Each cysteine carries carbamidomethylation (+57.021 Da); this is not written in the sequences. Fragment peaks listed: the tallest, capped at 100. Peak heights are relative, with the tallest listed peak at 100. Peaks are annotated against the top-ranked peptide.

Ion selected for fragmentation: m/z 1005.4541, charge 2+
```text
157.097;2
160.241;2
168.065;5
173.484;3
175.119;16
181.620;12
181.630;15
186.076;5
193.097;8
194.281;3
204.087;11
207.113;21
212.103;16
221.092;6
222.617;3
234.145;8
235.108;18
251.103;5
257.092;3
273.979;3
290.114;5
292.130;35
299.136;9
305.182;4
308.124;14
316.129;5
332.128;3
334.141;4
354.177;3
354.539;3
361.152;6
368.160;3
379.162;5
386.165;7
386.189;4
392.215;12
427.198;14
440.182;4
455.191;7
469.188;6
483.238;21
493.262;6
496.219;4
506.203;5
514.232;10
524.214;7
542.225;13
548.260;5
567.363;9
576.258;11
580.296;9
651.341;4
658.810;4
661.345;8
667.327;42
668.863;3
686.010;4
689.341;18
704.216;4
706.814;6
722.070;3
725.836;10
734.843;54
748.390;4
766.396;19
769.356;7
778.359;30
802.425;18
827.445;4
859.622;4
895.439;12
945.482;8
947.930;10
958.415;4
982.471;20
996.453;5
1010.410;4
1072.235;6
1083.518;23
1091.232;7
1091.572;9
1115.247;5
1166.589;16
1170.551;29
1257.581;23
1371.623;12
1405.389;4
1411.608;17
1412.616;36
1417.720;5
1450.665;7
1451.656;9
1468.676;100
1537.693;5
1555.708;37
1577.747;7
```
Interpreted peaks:
ion	m/z
y2	234.15
y3	305.18
y4	392.22
y5	493.26
y6	580.30
y7	667.33
y8	766.40
y9	895.44
y10	982.47
y11	1083.52
y12	1170.55
y13	1257.58
y14	1371.62
y15	1468.68
y15²⁺	734.84
y16	1555.71
y16²⁺	778.36
b2	235.11
b3	292.13
b4	455.19
b5	542.23
y8-H2O	748.39
y15-H2O	1450.67
y15-NH3	1451.66
y15-H2O²⁺	725.84
y16-H2O	1537.69
y16-H2O²⁺	769.36
b5-H2O	524.21
a2	207.11
a4	427.20
a5	514.23
parent-H2O²⁺	996.45
GY-CO internal	193.10
PN internal	212.10
GY internal	221.09
YS internal	251.10
GYS-H2O internal	290.11
SPN internal	299.14
GYS internal	308.12
FGY internal	368.16
SPNS internal	386.17
Peptide: SFGYSPNSSTSEVSSTSASK, almost certain, 99%
Mods: none | Chemical formula: C83H128N22O36 | Calculated monoisotopic mass: 2008.8862 Da | Mass error: +3.7 ppm | Intensity explained: 63% | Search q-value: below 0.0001 | Observed mass: 2008.894 Da | Residues the ladder does not order: S1-F2, S19-K20

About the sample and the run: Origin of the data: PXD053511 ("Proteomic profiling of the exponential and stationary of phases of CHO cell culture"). Source organism: Cricetulus griseus. Sample details: strain: CHO-K1GS (non-antibody producing); material: cell pellet; medium: CD FortiCHO with 4 mM L-glutamine; treatment: cycloheximide before harvest; dose: 100 µg/ml for 5 min; time: 96 h (exponential phase). Digestion of the proteins employed trypsin. The instrument was Orbitrap Eclipse, and the fragmentation method was HCD.